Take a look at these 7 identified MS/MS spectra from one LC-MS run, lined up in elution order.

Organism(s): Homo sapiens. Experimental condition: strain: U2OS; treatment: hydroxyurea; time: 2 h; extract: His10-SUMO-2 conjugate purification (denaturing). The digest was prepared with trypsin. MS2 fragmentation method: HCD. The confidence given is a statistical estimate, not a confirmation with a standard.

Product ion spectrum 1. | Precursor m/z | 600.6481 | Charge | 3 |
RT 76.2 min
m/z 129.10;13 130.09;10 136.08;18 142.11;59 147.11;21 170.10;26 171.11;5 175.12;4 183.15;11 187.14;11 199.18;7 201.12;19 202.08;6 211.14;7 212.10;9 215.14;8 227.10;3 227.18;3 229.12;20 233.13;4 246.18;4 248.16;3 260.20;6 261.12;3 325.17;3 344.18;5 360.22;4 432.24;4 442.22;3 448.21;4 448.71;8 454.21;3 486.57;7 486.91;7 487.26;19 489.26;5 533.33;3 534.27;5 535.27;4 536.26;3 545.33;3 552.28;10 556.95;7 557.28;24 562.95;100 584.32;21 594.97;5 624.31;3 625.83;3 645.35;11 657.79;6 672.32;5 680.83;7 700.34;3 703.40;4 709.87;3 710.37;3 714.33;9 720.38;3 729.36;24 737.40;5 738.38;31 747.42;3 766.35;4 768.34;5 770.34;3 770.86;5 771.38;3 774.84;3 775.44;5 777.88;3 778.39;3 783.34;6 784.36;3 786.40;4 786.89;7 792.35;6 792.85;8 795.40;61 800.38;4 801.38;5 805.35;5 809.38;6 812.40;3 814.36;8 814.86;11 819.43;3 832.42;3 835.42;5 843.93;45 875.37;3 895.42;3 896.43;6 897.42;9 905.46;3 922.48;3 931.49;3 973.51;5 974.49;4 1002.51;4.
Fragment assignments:
m/z 147.11: y1
m/z 260.20: y2
m/z 187.14: y3^2
m/z 775.44: y6
m/z 645.35: y11^2
m/z 709.87: y12^2
m/z 738.38: y13^2
m/z 795.40: y14^2
m/z 843.93: y15^2
m/z 562.95: y15^3
m/z 211.14: b2
m/z 714.33: b13^2
m/z 129.10: y1-H2O
m/z 130.09: y1-NH3
m/z 786.40: y14-H2O^2
m/z 786.89: y14-NH3^2
m/z 835.42: y15-NH3^2
m/z 183.15: a2
m/z 594.97: prec-NH3^3
m/z 710.37: y12^2 iso1
Proposed sequence: LPNGEGTRAEIC(+57.02)ELLK
Posterior probability: 99%
Bond coverage: 9 of 15

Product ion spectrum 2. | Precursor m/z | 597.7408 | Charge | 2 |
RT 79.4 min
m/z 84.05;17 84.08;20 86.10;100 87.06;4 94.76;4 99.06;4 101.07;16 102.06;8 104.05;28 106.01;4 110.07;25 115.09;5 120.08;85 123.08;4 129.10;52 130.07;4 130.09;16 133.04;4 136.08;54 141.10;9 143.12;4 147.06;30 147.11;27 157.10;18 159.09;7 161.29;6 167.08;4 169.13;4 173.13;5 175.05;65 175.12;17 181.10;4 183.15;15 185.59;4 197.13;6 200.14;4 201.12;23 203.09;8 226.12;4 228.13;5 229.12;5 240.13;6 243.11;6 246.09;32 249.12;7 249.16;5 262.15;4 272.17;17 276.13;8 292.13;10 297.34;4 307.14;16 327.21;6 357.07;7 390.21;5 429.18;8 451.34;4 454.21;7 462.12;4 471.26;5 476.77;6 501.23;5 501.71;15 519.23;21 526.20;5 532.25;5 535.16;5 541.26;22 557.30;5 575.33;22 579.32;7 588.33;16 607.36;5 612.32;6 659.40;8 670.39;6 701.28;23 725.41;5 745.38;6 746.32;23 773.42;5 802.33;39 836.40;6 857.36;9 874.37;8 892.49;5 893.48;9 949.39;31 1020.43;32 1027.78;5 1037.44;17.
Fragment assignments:
m/z 147.11: y1
m/z 307.14: y2
m/z 454.21: y3
m/z 701.28: y5
m/z 802.33: y6
m/z 949.39: y7
m/z 1020.43: y8
m/z 175.05: b1
m/z 246.09: b2
m/z 129.10: y1-H2O
m/z 130.09: y1-NH3
m/z 501.71: y8-H2O^2
m/z 147.06: a1
m/z 84.08: imm. K-NH3
m/z 104.05: imm. M
m/z 120.08: imm. F
m/z 133.04: imm. C(cam)
Proposed sequence: (+43.01)-MAFTC(+57.02)SFC(+57.02)K
Posterior probability: 99%
Bond coverage: 7 of 8

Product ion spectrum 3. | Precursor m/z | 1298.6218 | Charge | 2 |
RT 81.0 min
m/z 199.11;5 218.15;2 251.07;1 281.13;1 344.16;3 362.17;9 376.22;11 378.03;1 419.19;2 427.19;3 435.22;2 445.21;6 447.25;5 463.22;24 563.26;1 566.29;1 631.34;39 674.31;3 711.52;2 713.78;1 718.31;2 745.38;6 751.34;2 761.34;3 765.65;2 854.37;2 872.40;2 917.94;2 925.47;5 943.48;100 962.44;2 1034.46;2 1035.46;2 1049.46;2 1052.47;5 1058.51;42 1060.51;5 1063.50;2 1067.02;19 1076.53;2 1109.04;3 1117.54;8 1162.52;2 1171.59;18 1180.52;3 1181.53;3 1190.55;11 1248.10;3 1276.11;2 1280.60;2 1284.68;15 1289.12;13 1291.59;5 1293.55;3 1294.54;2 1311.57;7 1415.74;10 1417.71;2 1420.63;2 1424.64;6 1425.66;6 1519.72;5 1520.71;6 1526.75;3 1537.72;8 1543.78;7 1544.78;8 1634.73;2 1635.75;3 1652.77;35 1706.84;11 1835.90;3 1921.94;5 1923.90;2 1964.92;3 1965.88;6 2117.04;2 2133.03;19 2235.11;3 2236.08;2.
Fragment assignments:
m/z 218.15: y2
m/z 376.22: y4
m/z 447.25: y5
m/z 631.34: y7
m/z 745.38: y8
m/z 943.48: y10
m/z 1058.51: y11
m/z 1171.59: y12
m/z 1284.68: y13
m/z 1415.74: y14
m/z 1543.78: y15
m/z 1706.84: y16
m/z 917.94: y17^2
m/z 1921.94: y18
m/z 2133.03: y20
m/z 1067.02: y20^2
m/z 1117.54: y21^2
m/z 199.11: b2
m/z 362.17: b3
m/z 463.22: b4
m/z 674.31: b6
m/z 761.34: b7
m/z 1052.47: b9
m/z 1180.52: b10
m/z 1311.57: b11
m/z 1424.64: b12
m/z 1537.72: b13
m/z 1652.77: b14
m/z 1964.92: b17
m/z 925.47: y10-H2O
m/z 1526.75: y15-NH3
m/z 1109.04: y21-NH3^2
m/z 1190.55: y22-NH3^2
m/z 344.16: b3-H2O
m/z 445.21: b4-H2O
m/z 1034.46: b9-H2O
m/z 1162.52: b10-H2O
m/z 1293.55: b11-H2O
m/z 1294.54: b11-NH3
m/z 1519.72: b13-H2O
m/z 1520.71: b13-NH3
m/z 1634.73: b14-H2O
m/z 1635.75: b14-NH3
m/z 435.22: a4
m/z 1289.12: prec-H2O^2
m/z 427.19: internal-PNSQ
m/z 718.31: internal-PNSQYQ
m/z 1035.46: b9-H2O iso1
m/z 1181.53: b10 iso1
m/z 1544.78: y15 iso1
Proposed sequence: TPYTPNSQYQMLLDPTNPSAGTAK picked at isotope +1
Posterior probability: 90%
Bond coverage: 17 of 23

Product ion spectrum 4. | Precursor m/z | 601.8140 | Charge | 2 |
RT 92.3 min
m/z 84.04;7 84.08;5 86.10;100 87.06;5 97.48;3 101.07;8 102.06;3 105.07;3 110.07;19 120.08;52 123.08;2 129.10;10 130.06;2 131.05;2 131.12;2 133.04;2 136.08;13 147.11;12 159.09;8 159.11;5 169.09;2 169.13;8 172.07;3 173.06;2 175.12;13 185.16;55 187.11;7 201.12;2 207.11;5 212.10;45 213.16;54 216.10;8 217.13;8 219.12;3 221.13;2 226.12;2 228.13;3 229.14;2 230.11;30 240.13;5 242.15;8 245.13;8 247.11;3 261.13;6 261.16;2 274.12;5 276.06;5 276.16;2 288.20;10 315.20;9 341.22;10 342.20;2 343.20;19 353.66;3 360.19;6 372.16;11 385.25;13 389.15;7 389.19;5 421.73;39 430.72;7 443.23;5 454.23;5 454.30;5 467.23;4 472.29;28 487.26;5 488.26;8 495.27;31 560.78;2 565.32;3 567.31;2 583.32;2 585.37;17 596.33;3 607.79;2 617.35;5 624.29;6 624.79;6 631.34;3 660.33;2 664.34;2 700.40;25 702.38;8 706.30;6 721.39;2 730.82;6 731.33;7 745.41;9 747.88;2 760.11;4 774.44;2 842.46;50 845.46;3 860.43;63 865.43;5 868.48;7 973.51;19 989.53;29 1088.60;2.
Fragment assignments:
m/z 175.12: y1
m/z 288.20: y2
m/z 385.25: y3
m/z 472.29: y4
m/z 585.37: y5
m/z 700.40: y6
m/z 860.43: y7
m/z 430.72: y7^2
m/z 973.51: y8
m/z 487.26: y8^2
m/z 131.05: b1
m/z 230.11: b2
m/z 343.20: b3
m/z 212.10: b2-H2O
m/z 315.20: a3
m/z 389.15: internal-IC(+57.02)D
m/z 86.10: imm. L/I
m/z 133.04: imm. C(cam)
Proposed sequence: (+43.01)-SVIC(+57.02)DISPLR
Posterior probability: 99%
Bond coverage: 9 of 9

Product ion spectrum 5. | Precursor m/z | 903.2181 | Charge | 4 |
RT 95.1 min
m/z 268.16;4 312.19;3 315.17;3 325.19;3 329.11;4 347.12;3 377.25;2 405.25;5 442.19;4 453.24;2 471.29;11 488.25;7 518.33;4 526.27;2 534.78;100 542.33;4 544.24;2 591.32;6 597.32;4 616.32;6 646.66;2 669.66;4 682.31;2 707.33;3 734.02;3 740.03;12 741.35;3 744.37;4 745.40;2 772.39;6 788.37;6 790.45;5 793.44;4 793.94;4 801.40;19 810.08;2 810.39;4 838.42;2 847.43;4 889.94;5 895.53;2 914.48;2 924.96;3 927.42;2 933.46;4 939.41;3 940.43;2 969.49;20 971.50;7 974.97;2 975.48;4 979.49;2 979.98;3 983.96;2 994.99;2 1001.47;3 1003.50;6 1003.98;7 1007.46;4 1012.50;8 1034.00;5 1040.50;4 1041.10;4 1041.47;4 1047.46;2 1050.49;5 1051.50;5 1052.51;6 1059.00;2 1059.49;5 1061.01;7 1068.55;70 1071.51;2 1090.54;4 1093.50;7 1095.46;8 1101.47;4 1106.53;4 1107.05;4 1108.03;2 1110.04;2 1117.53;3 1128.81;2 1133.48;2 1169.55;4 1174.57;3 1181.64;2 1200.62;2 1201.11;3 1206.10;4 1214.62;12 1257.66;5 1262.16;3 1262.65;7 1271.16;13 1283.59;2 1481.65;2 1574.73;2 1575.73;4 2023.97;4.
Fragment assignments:
m/z 488.25: y5
m/z 616.32: y6
m/z 744.37: y7
m/z 801.40: y8
m/z 914.48: y9
m/z 971.50: y10
m/z 1068.55: y11
m/z 534.78: y11^2
m/z 1181.64: y12
m/z 591.32: y12^2
m/z 793.44: y16^2
m/z 312.19: b3
m/z 597.32: b6
m/z 889.94: b17^2
m/z 933.46: b18^2
m/z 2023.97: b20
m/z 1012.50: b20^2
m/z 1061.01: b21^2
m/z 1214.62: b24^2
m/z 1271.16: b25^2
m/z 526.27: y11-NH3^2
m/z 924.96: b18-NH3^2
m/z 974.97: b19-H2O^2
m/z 975.48: b19-NH3^2
m/z 1003.50: b20-H2O^2
m/z 1003.98: b20-NH3^2
m/z 1052.51: b21-NH3^2
m/z 1206.10: b24-NH3^2
m/z 1262.16: b25-H2O^2
m/z 1262.65: b25-NH3^2
m/z 268.16: internal-IPG
m/z 325.19: internal-PGLG
m/z 405.25: internal-PPPL
m/z 453.24: internal-PGLGQ
m/z 518.33: internal-PPPLI
m/z 793.94: y16^2 iso1
Proposed sequence: TPLLGDGPRAPFNQEGQSTGPPPLIPGLGQQGAQGR picked at isotope +1
Posterior probability: 90%
Bond coverage: 14 of 35

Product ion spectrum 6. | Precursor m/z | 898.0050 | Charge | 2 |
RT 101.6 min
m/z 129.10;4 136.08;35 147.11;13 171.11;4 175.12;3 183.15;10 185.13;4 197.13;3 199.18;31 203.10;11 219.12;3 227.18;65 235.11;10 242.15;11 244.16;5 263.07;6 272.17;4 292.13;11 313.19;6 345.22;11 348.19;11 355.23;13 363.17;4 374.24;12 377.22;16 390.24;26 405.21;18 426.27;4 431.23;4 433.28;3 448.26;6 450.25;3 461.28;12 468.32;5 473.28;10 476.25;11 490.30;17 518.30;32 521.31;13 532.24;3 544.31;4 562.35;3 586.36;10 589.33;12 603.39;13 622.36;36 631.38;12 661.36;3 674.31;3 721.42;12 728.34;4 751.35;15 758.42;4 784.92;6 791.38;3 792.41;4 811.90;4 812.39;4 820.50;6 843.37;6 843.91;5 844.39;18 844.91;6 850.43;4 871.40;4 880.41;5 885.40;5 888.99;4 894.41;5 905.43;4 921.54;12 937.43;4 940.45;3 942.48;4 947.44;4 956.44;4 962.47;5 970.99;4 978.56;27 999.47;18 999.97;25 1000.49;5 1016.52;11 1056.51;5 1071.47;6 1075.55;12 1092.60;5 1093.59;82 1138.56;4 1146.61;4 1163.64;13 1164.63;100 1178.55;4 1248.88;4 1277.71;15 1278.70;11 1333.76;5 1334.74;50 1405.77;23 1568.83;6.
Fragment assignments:
m/z 147.11: y1
m/z 374.24: y3
m/z 521.31: y4
m/z 622.36: y5
m/z 721.42: y6
m/z 820.50: y7
m/z 921.54: y8
m/z 978.56: y9
m/z 1093.59: y10
m/z 1164.63: y11
m/z 1277.71: y12
m/z 1334.74: y13
m/z 1405.77: y14
m/z 1568.83: y15
m/z 784.92: y15^2
m/z 227.18: b2
m/z 390.24: b3
m/z 461.28: b4
m/z 518.30: b5
m/z 631.38: b6
m/z 129.10: y1-H2O
m/z 1146.61: y11-H2O
m/z 199.18: a2
m/z 490.30: a5
m/z 603.39: a6
m/z 171.11: internal-GL
m/z 185.13: internal-LA
m/z 235.11: internal-YA
m/z 242.15: internal-AGL
m/z 292.13: internal-YAG
m/z 313.19: internal-AGLA
m/z 348.19: internal-LYA
m/z 363.17: internal-TFN
m/z 405.21: internal-LYAG
m/z 476.25: internal-TFNI
m/z 136.08: imm. Y
Proposed sequence: ILYAGLAN(+0.98)GTVVTFNIK
Posterior probability: 99%
Bond coverage: 14 of 16

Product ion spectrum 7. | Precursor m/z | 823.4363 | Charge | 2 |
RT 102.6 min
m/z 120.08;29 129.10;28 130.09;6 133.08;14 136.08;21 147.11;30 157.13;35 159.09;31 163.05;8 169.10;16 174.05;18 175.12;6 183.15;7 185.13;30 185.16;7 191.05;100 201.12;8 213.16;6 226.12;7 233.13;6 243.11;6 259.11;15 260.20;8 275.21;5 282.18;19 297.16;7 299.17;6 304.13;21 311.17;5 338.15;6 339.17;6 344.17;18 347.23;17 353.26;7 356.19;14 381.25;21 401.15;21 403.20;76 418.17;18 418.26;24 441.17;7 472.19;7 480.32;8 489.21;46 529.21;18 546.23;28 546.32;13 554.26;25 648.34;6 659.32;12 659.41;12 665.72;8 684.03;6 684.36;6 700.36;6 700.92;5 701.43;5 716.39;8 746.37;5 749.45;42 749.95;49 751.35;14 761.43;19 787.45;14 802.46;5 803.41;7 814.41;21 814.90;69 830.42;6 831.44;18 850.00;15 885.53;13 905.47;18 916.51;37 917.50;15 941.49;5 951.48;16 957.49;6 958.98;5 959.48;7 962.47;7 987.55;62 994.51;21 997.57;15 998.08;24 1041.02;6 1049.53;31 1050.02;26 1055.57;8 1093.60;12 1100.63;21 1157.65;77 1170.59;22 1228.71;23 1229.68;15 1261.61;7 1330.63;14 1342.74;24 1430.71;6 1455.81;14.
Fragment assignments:
m/z 147.11: y1
m/z 260.20: y2
m/z 347.23: y3
m/z 418.26: y4
m/z 546.32: y5
m/z 659.41: y6
m/z 787.45: y7
m/z 916.51: y8
m/z 987.55: y9
m/z 1100.63: y10
m/z 1157.65: y11
m/z 1342.74: y13
m/z 1455.81: y14
m/z 191.05: b1
m/z 304.13: b2
m/z 418.17: b3
m/z 489.21: b4
m/z 546.23: b5
m/z 659.32: b6
m/z 129.10: y1-H2O
m/z 130.09: y1-NH3
m/z 401.15: b3-NH3
m/z 472.19: b4-NH3
m/z 529.21: b5-NH3
m/z 163.05: a1
m/z 814.41: prec-H2O^2
m/z 243.11: internal-NAG
m/z 299.17: internal-INA
m/z 356.19: internal-INAG
Proposed sequence: (+43.01)-M(+15.99)INAGLAEQLQASLK
Posterior probability: 99%
Bond coverage: 14 of 14